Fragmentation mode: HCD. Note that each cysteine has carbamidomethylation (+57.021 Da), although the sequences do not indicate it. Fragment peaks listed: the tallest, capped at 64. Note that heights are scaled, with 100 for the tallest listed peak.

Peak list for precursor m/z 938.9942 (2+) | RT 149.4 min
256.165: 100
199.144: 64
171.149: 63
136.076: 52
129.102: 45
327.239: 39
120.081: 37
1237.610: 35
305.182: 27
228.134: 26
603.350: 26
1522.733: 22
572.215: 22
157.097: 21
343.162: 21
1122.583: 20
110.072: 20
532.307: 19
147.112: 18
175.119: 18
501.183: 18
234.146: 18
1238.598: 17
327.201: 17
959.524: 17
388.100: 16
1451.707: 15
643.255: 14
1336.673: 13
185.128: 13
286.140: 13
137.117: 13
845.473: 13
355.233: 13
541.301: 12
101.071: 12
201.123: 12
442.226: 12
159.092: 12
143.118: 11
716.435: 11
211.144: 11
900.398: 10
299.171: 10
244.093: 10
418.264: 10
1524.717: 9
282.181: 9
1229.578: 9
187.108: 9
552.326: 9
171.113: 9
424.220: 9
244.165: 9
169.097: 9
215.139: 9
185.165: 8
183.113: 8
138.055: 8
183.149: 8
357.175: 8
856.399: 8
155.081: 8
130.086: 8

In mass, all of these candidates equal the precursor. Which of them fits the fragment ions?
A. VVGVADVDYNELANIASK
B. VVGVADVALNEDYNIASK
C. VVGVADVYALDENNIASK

The answer is A, VVGVADVDYNELANIASK. Looking at matched b and y ions, we get 18 for A, 13 for B and 13 for C.

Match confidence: 99%
Annotation: 129.102 y1-H2O; 130.086 y1-NH3; 136.076 Imm-Y; 143.118 int(VA-CO); 147.112 y1; 157.097 int(VG); 171.113 int(VA); 171.149 a2; 185.128 int(LA); 199.144 b2; 228.134 int(NI); 234.146 y2; 244.093 int(NE); 256.165 b3; 286.140 int(VAD); 299.171 int(LAN); 305.182 y3; 327.201 int(VGVA); 327.239 a4; 343.162 int(GVAD); 355.233 b4; 357.175 int(NEL); 418.264 y4; 532.307 y5; 541.301 b6; 603.350 y6; 716.435 y7; 845.473 y8; 959.524 y9; 1122.583 y10; 1237.610 y11; 1336.673 y12; 1451.707 y13; 1522.733 y14